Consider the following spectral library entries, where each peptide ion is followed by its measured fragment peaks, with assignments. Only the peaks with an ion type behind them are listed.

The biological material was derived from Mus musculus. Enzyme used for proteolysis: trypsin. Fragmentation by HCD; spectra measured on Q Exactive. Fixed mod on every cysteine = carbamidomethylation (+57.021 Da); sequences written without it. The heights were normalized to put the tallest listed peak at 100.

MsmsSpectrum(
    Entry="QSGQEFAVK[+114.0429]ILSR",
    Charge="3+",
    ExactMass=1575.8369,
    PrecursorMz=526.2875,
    peaks=[(120.0810,100.0,"imm(F)"),(175.1197,28.7,"y1"),(262.1500,44.9,"y2"),(273.1197,14.1,"b3"),(365.7322,19.3,"y5^2+"),(375.2354,46.2,"y3"),(384.1517,6.3,"b4-NH3"),(415.2662,20.9,"y6^2+"),(450.7843,6.5,"y7^2+"),(488.3203,68.1,"y4"),(513.1966,14.7,"b5-NH3"),(536.7624,17.3,"b9-NH3^2+"),(659.2816,15.7,"b6-H2O"),(730.3168,17.9,"b7-H2O"),(730.4575,53.2,"y5"),(829.3873,12.9,"b8-H2O"),(829.5248,21.4,"y6")]
)
Match confidence: near certain, 99%